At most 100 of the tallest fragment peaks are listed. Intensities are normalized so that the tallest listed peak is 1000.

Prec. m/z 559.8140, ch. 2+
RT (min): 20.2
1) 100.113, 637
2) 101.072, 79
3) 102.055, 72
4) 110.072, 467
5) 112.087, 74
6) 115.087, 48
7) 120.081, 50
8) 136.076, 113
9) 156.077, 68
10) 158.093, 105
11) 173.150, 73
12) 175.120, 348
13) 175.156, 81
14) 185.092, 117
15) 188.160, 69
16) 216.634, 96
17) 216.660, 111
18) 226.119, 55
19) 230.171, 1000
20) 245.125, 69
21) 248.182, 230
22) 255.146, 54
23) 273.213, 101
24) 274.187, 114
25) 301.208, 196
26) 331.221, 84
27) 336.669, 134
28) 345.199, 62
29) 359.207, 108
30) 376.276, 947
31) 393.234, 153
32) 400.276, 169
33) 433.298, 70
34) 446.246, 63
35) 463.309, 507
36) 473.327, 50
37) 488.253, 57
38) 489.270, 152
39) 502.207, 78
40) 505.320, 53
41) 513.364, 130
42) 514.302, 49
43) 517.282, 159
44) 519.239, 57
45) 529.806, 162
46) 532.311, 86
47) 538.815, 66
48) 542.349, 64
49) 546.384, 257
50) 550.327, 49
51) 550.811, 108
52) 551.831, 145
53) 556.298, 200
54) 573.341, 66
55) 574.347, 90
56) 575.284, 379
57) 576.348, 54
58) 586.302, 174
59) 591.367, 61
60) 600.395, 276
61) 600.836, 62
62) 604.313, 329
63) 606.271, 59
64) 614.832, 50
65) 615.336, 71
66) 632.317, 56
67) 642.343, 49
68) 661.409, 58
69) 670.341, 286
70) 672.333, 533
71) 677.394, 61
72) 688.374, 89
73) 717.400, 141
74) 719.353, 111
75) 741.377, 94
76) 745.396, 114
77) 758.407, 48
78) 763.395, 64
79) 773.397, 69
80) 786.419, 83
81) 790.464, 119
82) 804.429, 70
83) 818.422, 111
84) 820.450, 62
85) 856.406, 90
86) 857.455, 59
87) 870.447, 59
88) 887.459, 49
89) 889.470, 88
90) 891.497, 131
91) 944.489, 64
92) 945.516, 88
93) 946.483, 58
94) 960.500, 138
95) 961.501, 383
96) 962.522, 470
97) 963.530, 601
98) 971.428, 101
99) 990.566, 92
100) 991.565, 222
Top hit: [TMT6plex]-AVISPC[Carbamidomethyl]SR, probability 0.65
Observed mass: 1117.613 Da
Fragment matches: 112.087 imm R-17 | 158.093 y1-17 | 175.120 y1 | 230.171 intact tag | 245.125 y2-17 | 273.213 a1 | 301.208 b1 | 400.276 b2 | 502.207 y4-17 | 513.364 b3 | 519.239 y4 | 550.811 p-18^2 | 600.395 b4 | 606.271 y5 | 719.353 y6 | 818.422 y7

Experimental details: Taxon: Rattus norvegicus. Conditions of this sample: material: adenohypophysis; multiplexed conditions: negative control and GnRH (gonadorelin) treated. The sample was digested using trypsin. Run on Q Exactive HF, fragmented with HCD.